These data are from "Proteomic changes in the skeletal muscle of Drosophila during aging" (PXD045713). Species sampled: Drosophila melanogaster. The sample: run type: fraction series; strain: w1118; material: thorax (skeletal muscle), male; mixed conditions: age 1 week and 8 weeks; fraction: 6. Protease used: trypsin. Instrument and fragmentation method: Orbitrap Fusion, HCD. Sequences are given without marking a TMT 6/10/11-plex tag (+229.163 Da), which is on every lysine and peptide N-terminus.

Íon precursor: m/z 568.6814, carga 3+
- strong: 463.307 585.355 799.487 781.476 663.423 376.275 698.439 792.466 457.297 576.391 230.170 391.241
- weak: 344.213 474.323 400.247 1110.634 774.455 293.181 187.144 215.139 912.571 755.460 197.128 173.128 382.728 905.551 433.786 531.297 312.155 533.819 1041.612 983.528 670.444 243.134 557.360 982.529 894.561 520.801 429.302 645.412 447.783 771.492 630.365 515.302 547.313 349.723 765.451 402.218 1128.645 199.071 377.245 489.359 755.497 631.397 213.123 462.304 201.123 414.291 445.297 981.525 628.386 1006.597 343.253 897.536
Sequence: NLQLTIESLSK
Confidence in the match: high, 99%
PTMs: only the fixed ones
Chemical formula: C70[13C]8H136N16[15N]2O23
Precursor error: -0.7 ppm
Explained intensity: 79%
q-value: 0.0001
Protein match: Exocyst complex component 4 (Sec8, Q9VNH6)
Protein positions: 548-558
Stretches of unproven order: none
Identified fragments:
463.307 → y2
585.355 → b3
799.487 → b5
781.476 → b5-H2O
663.423 → y4
376.275 → y1
698.439 → b4
792.466 → y5
457.297 → b2
576.391 → y3
230.170 → whole tag
344.213 → b1
1110.634 → b8-H2O
774.455 → y5-H2O
187.144 → internal LT-CO
215.139 → internal LT
912.571 → b6
197.128 → internal LT-H2O
173.128 → internal SL-CO
905.551 → y6
1041.612 → b7
670.444 → a4
243.134 → internal IE
557.360 → a3
894.561 → b6-H2O
429.302 → a2
645.412 → y4-H2O
771.492 → a5
1128.645 → b8
201.123 → internal SL
445.297 → y2-H2O
1006.597 → y7